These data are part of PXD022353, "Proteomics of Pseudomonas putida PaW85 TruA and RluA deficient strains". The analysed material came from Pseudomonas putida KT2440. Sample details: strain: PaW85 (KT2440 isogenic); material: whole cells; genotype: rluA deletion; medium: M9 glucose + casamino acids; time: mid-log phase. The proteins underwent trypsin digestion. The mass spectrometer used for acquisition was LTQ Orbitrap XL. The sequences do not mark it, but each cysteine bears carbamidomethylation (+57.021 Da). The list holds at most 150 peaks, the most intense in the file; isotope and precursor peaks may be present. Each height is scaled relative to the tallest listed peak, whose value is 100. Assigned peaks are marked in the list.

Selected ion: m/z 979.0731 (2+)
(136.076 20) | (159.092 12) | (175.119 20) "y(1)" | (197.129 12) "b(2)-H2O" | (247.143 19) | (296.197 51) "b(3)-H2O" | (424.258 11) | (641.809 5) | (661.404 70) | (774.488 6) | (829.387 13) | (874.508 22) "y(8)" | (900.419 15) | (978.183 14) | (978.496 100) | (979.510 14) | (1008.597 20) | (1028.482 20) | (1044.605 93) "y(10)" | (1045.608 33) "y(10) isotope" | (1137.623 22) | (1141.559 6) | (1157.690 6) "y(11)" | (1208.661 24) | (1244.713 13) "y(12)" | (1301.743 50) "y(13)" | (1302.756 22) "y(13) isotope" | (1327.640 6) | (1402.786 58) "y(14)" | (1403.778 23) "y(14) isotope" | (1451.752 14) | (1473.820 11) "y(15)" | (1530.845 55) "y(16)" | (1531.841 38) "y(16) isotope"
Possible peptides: {"ITVLGATGSIGLSTLDVIAR": "high, 90%"}
Mods: none | Formula: C86H153N23O28 | Precursor error: +3.1 ppm | Matched intensity: 55% | Cleavages seen: 9 of 19 | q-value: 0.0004 | Taxon: Pseudomonas putida | Residues the ladder does not order: I1-L4, G11-L12, S13-A19
Further peaks fit a co-eluting peptide: VFIM(ox)DQAESFLPLYLR, charge 2, m/z 979.51; its peaks: b(2) = 247.143, y(5) = 661.404, y(6) = 774.488, y(9) = 1137.623, y(10) = 1208.661, y(12) = 1451.752